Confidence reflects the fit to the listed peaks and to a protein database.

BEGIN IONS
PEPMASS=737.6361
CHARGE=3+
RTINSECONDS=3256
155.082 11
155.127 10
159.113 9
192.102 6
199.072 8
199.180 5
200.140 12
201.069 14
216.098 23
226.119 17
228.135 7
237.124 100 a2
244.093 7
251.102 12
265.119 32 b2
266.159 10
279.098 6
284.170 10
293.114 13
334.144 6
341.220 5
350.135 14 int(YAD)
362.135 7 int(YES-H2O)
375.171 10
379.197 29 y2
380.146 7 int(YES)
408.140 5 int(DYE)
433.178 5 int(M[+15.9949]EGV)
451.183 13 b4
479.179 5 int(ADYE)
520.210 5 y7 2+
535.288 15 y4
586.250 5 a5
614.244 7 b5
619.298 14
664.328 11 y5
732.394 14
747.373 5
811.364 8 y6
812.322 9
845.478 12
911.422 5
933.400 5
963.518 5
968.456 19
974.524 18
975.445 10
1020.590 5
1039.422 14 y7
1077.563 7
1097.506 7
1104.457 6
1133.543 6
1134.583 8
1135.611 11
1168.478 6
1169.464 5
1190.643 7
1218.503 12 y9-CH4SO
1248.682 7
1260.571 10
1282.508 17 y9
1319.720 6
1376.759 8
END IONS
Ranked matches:
1) TYADYESVNEC[+125.0477]M[+15.9949]EGVC[+125.0477]K[+4.0251] | probable, 90%
Taxon: Homo sapiens

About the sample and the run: Organism of origin: Homo sapiens. Conditions of this sample: strain: HAP1; material: cells; dose: 5 µM; time: 4 hours; extract: diGly (ubiquitin remnant) peptide enrichment. Protein digestion was performed with trypsin. Acquisition: HCD on Q Exactive Plus.